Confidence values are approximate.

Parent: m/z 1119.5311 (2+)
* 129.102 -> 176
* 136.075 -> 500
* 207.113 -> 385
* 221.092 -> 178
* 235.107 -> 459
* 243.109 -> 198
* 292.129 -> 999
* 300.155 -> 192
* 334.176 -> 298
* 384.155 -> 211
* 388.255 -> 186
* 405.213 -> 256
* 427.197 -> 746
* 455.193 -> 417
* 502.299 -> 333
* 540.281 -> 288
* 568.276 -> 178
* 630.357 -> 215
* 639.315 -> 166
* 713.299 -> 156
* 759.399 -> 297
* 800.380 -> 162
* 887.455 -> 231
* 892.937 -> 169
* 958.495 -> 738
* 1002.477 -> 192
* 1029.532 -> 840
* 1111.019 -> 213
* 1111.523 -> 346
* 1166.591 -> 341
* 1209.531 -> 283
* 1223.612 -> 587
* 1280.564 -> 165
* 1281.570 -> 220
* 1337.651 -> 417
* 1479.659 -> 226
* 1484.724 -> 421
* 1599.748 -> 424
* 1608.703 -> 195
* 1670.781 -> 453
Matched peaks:
y1-H2O: 129.102
Y immonium: 136.075
a2: 207.113
internal-YG: 221.092
b2: 235.107
internal-QN: 243.109
b3: 292.129
internal-LAD: 300.155
internal-GYL: 334.176
internal-YGY: 384.155
y3: 388.255
internal-GYLA: 405.213
a4: 427.197
b4: 455.193
y4: 502.299
a5: 540.281
b5: 568.276
y5: 630.357
b6: 639.315
y6: 759.399
y14²⁺: 800.380
y7: 887.455
y8: 958.495
y18²⁺: 1002.477
y9: 1029.532
prec-NH3²⁺: 1111.019
prec-NH3²⁺ iso1: 1111.523
y10: 1166.591
b11: 1209.531
y11: 1223.612
b12: 1280.564
b12 iso1: 1281.570
y12: 1337.651
b14: 1479.659
y13: 1484.724
y14: 1599.748
b15: 1608.703
y15: 1670.781
Leading candidate: AYGYLADFNGHAAQEQNQLK
Est. probability: 99%
PTMs: none | Molecular formula: C99H144N28O32 | Precursor error: -1.1 ppm | Cleavages seen: 16 of 19 | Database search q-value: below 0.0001 | Observed mass: 2237.048 Da

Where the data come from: Organism: Prevotella intermedia ATCC 25611 = DSM 20706. Sample conditions: strain: ATCC 25611. Proteins were digested with trypsin. Run on Orbitrap Fusion Lumos.